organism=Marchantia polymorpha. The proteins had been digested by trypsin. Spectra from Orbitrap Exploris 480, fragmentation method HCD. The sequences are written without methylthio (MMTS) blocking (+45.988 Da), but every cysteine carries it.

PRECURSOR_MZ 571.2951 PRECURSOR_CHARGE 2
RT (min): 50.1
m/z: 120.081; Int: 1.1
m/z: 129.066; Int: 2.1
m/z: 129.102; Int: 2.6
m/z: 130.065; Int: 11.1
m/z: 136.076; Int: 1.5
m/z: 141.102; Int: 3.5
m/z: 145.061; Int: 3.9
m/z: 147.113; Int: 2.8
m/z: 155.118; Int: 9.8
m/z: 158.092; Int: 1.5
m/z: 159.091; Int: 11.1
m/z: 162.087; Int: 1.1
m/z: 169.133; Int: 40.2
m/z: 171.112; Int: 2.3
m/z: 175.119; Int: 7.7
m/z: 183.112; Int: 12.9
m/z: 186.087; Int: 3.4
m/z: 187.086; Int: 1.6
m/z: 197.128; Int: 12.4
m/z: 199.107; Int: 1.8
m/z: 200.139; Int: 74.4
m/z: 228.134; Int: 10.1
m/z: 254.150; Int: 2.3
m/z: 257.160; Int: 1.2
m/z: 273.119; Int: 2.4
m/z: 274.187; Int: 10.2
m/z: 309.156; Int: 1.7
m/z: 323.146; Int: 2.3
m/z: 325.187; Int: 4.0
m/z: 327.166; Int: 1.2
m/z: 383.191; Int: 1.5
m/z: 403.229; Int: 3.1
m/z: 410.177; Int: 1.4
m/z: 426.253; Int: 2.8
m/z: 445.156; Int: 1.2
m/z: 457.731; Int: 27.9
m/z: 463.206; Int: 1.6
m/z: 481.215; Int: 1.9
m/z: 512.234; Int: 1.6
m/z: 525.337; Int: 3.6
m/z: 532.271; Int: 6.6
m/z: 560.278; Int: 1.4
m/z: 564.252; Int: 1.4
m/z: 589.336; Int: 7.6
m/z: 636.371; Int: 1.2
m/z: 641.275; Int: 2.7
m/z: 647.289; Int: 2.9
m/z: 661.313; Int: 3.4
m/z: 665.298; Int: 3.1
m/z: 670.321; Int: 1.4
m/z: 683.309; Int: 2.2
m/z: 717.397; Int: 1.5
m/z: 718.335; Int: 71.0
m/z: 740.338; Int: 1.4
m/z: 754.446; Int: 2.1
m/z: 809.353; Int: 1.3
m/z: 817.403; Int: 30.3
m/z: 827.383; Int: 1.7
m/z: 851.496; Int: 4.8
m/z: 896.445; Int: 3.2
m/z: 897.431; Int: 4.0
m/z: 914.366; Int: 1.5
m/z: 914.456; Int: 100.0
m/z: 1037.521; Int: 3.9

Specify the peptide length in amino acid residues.
Its length is 10 residues.

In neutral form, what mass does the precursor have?
1140.576 Da [(m/z − 1.00728) × 2].

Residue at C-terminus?
Arginine, symbol R.

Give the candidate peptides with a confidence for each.
NLPVGEEEVR - very high, 99%

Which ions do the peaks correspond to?
mz,ion
158.092,y1-17
169.133,internal PV-28
175.119,y1
197.128,internal PV
200.139,a2
228.134,b2
254.150,internal PVG
257.160,y2-17
274.187,y2
325.187,b3
383.191,internal PVGE
403.229,y3
445.156,internal GEEE
457.731,y8^2+
512.234,internal PVGEE
532.271,y4
641.275,internal PVGEEE
661.313,y5
718.335,y6
817.403,y7
896.445,y8-18
897.431,y8-17
914.456,y8

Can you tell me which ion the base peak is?
The ion y8 accounts for m/z 914.456: the last 8 residues (PVGEEEVR), charge 1+.

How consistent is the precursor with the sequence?
Expected m/z 571.2960; deviation -1.6 ppm.

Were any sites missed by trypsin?
No site was missed.

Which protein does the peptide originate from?
peptidylprolyl isomerase (Mp_7g09270, A0AAF6BXQ2), residues 47 to 56; number of other genes with the same peptide: 1.